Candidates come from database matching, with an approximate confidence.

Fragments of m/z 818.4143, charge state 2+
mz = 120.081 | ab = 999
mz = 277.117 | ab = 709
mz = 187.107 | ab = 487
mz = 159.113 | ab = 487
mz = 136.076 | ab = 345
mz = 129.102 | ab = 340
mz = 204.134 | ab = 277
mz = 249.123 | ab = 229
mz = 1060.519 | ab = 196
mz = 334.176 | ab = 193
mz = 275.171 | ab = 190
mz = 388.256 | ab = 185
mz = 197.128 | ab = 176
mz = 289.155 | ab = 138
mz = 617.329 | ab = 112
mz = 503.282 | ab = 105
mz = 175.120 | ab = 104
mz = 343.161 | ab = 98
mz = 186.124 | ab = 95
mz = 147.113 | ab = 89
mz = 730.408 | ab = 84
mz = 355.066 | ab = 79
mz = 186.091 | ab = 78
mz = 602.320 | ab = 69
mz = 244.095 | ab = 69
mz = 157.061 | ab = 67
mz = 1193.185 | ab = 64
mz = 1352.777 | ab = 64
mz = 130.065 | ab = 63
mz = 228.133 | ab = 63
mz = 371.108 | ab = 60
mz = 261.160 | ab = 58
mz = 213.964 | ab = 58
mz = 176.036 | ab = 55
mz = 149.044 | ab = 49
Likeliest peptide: SVFEISDQINDLAGK
Chance of being right: 99%
Not ruled out: -
Modifications: none
Formula: C71H114N18O26
Calculated mass: 1634.8152 Da
Precursor mass error: -0.7 ppm
Matched intensity: 77%
Backbone bonds with an ion: 10 of 14
Precursor neutral mass: 1634.814 Da
Order not fixed by the main ion series: S1-V2, E4-I5, S6-Q8
Fragment assignments: 147.113 [y1]; 204.134 [y2]; 275.171 [y3]; 388.256 [y4]; 503.282 [y5]; 617.329 [y6]; 730.408 [y7]; 1060.519 [y10]; 187.107 [b2]; 334.176 [b3]; 129.102 [y1-H2O]; 186.124 [y2-H2O]; 159.113 [a2]; 228.133 [int(IN)]; 244.095 [int(DQ)]; 249.123 [int(FE-CO)]; 277.117 [int(FE)]; 343.161 [int(IND)]; 120.081 [imm F]

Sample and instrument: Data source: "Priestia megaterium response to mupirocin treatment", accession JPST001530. Material from Priestia megaterium NBRC 15308 = ATCC 14581 was analysed. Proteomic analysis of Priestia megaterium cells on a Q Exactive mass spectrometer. Experimental condition: strain: NBRC 15308 (ATCC 14581). Protease: trypsin. MS used: Q Exactive.